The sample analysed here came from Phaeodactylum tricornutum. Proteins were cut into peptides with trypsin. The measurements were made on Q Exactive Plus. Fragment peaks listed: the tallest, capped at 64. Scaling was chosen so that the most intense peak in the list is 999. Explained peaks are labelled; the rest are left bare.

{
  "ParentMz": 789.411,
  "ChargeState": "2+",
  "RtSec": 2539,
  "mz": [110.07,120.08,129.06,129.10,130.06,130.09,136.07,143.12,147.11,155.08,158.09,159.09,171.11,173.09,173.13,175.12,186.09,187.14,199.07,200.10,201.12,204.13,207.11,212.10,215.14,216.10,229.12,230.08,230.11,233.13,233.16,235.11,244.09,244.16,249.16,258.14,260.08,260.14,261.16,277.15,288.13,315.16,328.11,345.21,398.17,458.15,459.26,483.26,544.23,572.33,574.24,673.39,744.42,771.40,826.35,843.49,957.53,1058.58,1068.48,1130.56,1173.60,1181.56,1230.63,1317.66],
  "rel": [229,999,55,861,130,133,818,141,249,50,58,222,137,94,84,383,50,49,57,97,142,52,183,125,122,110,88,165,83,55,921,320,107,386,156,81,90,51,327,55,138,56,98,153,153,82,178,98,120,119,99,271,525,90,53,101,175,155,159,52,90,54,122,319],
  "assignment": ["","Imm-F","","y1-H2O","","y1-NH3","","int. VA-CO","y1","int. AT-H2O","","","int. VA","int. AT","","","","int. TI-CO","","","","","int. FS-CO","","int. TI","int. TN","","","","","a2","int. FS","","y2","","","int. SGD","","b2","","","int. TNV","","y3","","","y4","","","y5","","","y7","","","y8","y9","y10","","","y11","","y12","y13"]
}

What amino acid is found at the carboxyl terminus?
Lysine, i.e. K.

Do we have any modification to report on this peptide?
No, nothing to report.

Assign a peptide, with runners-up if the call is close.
{"LFSGDTNVATINTPK": "firm, 99%"}

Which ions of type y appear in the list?
y1, y2, y3, y4, y5, y7, y8, y9, y10, y11, y12 and y13.